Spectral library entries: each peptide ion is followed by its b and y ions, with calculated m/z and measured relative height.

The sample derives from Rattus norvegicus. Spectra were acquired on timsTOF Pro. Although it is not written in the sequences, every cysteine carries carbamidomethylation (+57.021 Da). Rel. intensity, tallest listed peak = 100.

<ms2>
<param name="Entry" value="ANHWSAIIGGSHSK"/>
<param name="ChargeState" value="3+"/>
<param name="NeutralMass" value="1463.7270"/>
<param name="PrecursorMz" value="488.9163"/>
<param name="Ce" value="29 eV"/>
<mz>323.1462 343.1850 371.2037 399.7271 458.2358 509.2256 515.2573 572.2787 596.2576 640.3307 667.2947 685.3628 780.3787 798.4468 956.5160</mz>
<intensity>44 53 19 50 27 23 76 71 92 18 40 100 94 17 23</intensity>
<label>"b3" "y7^2+" "y3" "y8^2+" "y4" "b4" "y5" "y6" "b5" "y12^2+" "b6" "y7" "b7" "y8" "y10"</label>
</ms2>

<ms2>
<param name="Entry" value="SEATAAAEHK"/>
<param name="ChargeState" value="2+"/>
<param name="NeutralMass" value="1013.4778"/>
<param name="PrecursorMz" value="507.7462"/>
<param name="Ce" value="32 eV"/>
<mz>217.0819 284.1717 288.1190 389.1667 413.2143 460.2038 484.2514 531.2409 555.2885 602.2780 626.3256 727.3734 731.3206 798.4105 868.3795 927.4531</mz>
<intensity>24 22 14 6 13 5 23 1 46 2 65 81 1 100 3 3</intensity>
<label>"b2" "y2" "b3" "b4" "y3" "b5" "y4" "b6" "y5" "b7" "y6" "y7" "b8" "y8" "b9" "y9"</label>
</ms2>

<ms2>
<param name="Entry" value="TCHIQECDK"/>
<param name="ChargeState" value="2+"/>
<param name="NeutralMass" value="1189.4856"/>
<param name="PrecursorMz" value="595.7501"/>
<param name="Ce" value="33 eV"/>
<mz>399.1445 512.2286 551.2130 640.2872 679.2715 792.3557 929.4146</mz>
<intensity>73 97 100 70 88 88 32</intensity>
<label>"b3" "b4" "y4" "b5" "y5" "y6" "y7"</label>
</ms2>